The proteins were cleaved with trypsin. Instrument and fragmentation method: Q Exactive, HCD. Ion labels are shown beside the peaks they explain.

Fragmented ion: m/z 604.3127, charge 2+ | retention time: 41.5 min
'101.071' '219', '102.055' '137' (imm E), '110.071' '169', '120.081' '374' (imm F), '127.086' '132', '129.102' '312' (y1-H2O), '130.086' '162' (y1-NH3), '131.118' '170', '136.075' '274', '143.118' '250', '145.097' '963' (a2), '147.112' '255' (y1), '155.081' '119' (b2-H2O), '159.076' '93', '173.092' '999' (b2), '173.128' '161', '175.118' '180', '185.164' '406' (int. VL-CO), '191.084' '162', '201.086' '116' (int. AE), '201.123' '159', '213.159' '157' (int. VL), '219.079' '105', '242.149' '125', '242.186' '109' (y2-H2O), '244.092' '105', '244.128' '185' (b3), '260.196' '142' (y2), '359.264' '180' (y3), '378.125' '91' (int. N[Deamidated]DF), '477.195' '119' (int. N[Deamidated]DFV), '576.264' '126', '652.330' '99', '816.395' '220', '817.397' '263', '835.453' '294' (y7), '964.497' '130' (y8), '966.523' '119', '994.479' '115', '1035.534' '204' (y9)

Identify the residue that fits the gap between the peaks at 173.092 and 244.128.
The match is alanine (A): gap 71.036, residue mass 71.037.

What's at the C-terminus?
Lysine, i.e. K.

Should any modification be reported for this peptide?
Yes. Reportable: deamidation on N5.

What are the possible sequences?
TAAEN[Deamidated]DFVVLK (fairly confident)

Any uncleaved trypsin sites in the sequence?
Missed sites: 0.

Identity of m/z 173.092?
m/z 173.092 is b2: the first 2 residues (TA), charge 1+.

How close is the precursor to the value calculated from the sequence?
The computed m/z is 604.3139; the error is therefore -2.0 ppm.